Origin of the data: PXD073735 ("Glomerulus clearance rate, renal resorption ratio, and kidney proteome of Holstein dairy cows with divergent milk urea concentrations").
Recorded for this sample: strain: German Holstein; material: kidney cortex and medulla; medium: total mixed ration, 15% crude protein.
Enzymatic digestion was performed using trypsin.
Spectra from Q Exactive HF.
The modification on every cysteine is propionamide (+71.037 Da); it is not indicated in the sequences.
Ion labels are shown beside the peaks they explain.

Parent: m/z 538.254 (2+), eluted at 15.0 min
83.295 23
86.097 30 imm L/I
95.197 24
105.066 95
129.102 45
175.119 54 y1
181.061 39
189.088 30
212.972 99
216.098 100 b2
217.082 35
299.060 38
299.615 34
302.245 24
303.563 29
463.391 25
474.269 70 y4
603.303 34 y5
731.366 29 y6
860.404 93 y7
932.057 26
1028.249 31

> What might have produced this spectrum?
1. SQEQEGLER, 0.99